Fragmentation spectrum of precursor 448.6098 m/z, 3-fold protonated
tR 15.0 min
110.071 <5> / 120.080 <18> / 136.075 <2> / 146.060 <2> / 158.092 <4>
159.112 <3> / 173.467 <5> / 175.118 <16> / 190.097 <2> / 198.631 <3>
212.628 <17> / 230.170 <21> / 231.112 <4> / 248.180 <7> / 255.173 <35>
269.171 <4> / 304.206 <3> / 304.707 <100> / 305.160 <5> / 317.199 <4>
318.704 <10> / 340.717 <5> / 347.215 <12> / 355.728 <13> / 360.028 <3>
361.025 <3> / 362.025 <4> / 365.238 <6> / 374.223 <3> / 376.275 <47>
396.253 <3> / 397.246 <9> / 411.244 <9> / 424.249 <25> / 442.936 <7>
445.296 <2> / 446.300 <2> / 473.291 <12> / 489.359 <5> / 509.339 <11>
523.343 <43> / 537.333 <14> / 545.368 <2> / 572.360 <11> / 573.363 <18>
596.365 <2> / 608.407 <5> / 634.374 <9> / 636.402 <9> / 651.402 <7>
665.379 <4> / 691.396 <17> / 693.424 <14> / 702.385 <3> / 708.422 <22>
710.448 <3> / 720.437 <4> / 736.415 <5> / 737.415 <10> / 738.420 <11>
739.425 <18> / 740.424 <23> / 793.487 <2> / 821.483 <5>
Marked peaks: 376.275 is y1 +K(+229.16), 523.343 is y2 +F, 651.402 is y3 +Q, 708.422 is y4 +G, 424.249 is b1 +(+229.16)-H(+57.02), 212.628 is b1(2+), 537.333 is b2 +L, 269.171 is b2(2+), 636.402 is b3 +V, 318.704 is b3(2+), 693.424 is b4 +G, 347.215 is b4(2+), 821.483 is b5 +Q, 411.244 is b5(2+), 634.374 is y3-NH3, 691.396 is y4-NH3, 396.253 is a1, 509.339 is a2, 608.407 is a3, 793.487 is a5, 442.936 is precursor-NH3(3+), 110.071 is immonium H, 120.080 is immonium F, 230.170 is cleaved tag
Best hit: (+229.16)-H(+57.02)LVGQFK(+229.16)
Estimated probability: 90%
Other possibilities: none found
Monoisotopic mass: 1342.8127 Da
Error: -3.8 ppm
Protein: Iron-sulfur cluster biogenesis chaperone, mitochondrial (CTHT_0033740, G0S5V3)
Observed mass: 1342.808 Da
Order taken from the database: none

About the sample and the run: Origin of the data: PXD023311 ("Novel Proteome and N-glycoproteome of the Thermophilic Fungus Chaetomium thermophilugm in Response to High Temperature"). Source species: Thermochaetoides thermophila. Recorded for this sample: strain: CGMCC 3.17990; material: mycelium; medium: CCM medium; time: 3 days growth; temperature: 30, 50 and 55 °C mixed in one TMT set; fraction: 6. Digest: trypsin. The measurements used Q Exactive Plus as the mass spectrometer and HCD for fragmentation.